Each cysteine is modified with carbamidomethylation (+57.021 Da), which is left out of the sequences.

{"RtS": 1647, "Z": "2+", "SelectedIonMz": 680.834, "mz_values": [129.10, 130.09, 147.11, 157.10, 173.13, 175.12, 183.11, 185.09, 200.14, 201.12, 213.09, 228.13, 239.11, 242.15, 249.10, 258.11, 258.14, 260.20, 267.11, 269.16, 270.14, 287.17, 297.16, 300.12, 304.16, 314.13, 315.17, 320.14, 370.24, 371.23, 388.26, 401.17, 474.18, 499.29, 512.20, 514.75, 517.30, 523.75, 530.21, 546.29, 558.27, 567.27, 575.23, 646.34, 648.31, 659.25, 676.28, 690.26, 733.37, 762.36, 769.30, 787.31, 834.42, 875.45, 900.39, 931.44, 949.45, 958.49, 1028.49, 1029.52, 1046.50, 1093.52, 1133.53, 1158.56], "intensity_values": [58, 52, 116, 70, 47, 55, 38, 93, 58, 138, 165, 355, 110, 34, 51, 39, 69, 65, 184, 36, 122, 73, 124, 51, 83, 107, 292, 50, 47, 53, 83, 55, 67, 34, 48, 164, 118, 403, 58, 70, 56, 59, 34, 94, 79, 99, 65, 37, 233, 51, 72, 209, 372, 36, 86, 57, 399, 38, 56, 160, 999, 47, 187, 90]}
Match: GGLSPDTSEEQIK
Chance of being right: 99%
Close rivals: none found
Elemental formula: C56H93N15O24
From protein: Heterogeneous nuclear ribonucleoprotein D-like (HNRNPDL, O14979)
Species: Homo sapiens
Order not shown by the fragments: G1-L3
Explained peaks: y1-H2O+ 129.10; y1-NH3+ 130.09; y1+ 147.11; internal SP-CO 157.10; internal LS-CO 173.13; internal LS-H2O 183.11; internal SP 185.09; a3+ 200.14; internal LS 201.12; internal PD 213.09; b3+ 228.13; internal QI 242.15; internal EQ 258.11; internal GLS 258.14; y2+ 260.20; a4+ 287.17; b4-H2O+ 297.16; internal SPD 300.12; internal PDT 314.13; b4+ 315.17; y3-H2O+ 370.24; y3-NH3+ 371.23; y3+ 388.26; internal SPDT 401.17; internal SEEQ 474.18; y4-H2O+ 499.29; y9-H2O++ 514.75; y4+ 517.30; y9++ 523.75; internal PDTSE 530.21; y10-H2O++ 558.27; y10++ 567.27; y5+ 646.34; internal PDTSEE 659.25; y6+ 733.37; y7+ 834.42; y8-H2O+ 931.44; y8+ 949.45; y9-H2O+ 1028.49; y9+ 1046.50; y10+ 1133.53

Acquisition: Derived from Homo sapiens. Conditions of this sample: clinical group: histologically normal; time: adult; material: CD4+ T cells; extract: basic reversed-phase peptide fractionation; method: basic reversed-phase fractionation, LTQ Orbitrap Elite; fraction: 05. MS/MS fragmentation: HCD.